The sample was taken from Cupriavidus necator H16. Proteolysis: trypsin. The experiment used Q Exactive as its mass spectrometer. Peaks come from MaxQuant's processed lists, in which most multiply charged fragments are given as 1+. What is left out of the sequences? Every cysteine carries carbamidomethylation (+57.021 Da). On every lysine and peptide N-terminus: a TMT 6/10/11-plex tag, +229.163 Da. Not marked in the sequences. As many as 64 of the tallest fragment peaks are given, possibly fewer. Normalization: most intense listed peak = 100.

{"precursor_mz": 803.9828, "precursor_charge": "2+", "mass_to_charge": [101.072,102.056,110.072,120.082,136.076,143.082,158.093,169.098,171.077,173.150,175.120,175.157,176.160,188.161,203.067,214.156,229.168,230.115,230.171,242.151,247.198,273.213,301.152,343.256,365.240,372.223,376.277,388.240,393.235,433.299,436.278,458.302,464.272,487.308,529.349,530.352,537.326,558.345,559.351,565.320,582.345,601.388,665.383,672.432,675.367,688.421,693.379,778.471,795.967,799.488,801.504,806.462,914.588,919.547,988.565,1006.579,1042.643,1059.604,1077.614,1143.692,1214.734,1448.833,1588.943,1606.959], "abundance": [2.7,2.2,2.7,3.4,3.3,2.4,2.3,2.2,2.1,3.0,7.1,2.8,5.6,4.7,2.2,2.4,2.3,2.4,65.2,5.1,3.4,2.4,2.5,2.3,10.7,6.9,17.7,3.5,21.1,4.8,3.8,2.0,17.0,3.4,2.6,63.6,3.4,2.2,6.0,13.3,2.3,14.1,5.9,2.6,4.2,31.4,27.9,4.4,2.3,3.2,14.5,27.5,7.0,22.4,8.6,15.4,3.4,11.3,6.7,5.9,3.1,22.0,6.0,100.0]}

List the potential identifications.
YATQLISAPGK
Chance of being right: 99%

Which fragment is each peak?
mz,ion
376.277,y1
433.299,y2
530.352,y3
601.388,y4
688.421,y5
801.504,y6
914.588,y7
1042.643,y8
1143.692,y9
1214.734,y10
393.235,b1
464.272,b2
565.320,b3
693.379,b4
806.462,b5
919.547,b6
1006.579,b7
1077.614,b8
675.367,b4-H2O
988.565,b7-H2O
1059.604,b8-H2O
365.240,a1
436.278,a2
537.326,a3
665.383,a4
778.471,a5
1606.959,p
169.098,int AP
214.156,int QL-CO
230.115,int TQ
242.151,int QL
301.152,int ATQ
101.072,immonium Q
136.076,immonium Y
230.171,intact tag

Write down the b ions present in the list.
b1, b2, b3, b4, b5, b6, b7 and b8.

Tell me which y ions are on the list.
y1, y2, y3, y4, y5, y6, y7, y8, y9 and y10.

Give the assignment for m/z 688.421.
The annotation at m/z 688.421 is y5, which stands for the last 5 residues (SAPGK), charge 1+.